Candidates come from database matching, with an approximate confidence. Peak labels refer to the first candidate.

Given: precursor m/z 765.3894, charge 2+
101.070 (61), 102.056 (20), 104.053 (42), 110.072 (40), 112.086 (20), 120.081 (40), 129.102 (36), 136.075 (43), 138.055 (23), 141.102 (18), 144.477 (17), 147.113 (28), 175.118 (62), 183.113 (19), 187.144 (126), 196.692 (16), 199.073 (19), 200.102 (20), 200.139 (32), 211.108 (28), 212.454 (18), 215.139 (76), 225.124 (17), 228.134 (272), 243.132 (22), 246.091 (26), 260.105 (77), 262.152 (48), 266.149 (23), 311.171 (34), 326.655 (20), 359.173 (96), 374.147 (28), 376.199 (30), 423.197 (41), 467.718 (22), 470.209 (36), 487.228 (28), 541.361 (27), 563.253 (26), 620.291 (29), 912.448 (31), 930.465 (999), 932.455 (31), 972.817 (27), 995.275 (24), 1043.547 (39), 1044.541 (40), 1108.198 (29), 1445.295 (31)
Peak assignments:
mz,ion
930.465,y9
228.134,b2
359.173,b3
260.105,internal-MQ
175.118,y1
101.070,Q immonium
262.152,y2
104.053,M immonium
1043.547,y10
470.209,b4-NH3
311.171,internal-PNV
200.139,a2
912.448,y9-H2O
620.291,y6
211.108,b2-NH3
374.147,internal-NMQ
487.228,b4
246.091,internal-NM
112.086,R-NH3 immonium
102.056,E immonium
Match: LNMQIPNVTGAESR
Confidence: firm
Monoisotopic mass: 1528.7668 Da | Mass error: -1.7 ppm | Explained intensity: 68%

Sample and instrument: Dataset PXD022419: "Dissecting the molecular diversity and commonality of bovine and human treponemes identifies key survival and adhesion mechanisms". Sample details: material: cell pellet. Proteolysis: trypsin. Spectrometer: Q Exactive.